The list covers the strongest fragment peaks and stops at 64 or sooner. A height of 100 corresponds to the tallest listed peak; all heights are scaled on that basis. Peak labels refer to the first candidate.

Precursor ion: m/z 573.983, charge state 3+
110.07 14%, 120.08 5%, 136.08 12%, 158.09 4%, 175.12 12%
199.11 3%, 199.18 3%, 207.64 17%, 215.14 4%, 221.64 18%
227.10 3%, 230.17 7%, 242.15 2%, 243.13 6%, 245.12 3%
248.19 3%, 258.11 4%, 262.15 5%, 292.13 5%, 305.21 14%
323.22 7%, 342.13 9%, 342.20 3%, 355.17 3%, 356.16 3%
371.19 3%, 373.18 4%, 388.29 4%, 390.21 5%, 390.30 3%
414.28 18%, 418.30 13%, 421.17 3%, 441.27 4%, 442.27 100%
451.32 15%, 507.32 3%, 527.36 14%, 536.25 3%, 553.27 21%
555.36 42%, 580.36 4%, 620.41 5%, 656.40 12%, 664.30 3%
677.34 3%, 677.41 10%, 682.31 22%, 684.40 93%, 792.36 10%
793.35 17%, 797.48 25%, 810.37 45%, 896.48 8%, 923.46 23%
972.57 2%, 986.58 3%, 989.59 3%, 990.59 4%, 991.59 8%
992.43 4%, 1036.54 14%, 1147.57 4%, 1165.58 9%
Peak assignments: 175.12 y1 | 262.15 y2 | 390.21 y3 | 553.27 y4 | 682.31 y5 | 810.37 y6 | 923.46 y7 | 1036.54 y8 | 1165.58 y9 | 442.27 b1 | 221.64 b1^2 | 555.36 b2 | 684.40 b3 | 797.48 b4 | 158.09 y1-NH3 | 245.12 y2-NH3 | 373.18 y3-NH3 | 536.25 y4-NH3 | 664.30 y5-H2O | 792.36 y6-H2O | 793.35 y6-NH3 | 1147.57 y9-H2O | 414.28 a1 | 527.36 a2 | 656.40 a3 | 215.14 internal IE-CO | 242.15 internal IQ | 243.13 internal IE | 258.11 internal QE | 292.13 internal YQ | 371.19 internal IQE | 421.17 internal QEY | 110.07 imm(H) | 136.08 imm(Y) | 305.21 whole tag
Hits:
1. (+304.21)-HIELIQEYQSR (confident, 99%)
Formula: C70[13C]7H123N19[15N]2O23
Monoisotopic mass: 1718.9276 Da
Matched intensity: 78%
Cleavages seen: 10 of 10
From protein: Chondroitin sulfate synthase 3 (Chsy3, Q5DTK1)
Protein positions: 672-682
Protein's organism: Mus musculus
Residues whose order the peaks leave open: none

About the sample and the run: The sample was sourced from Mus musculus. Recorded for this sample: material: chondrocytes; extract: total protein (unenriched); fraction: 01. Proteolysis was carried out with trypsin. The instrument in this experiment was Orbitrap Fusion Lumos.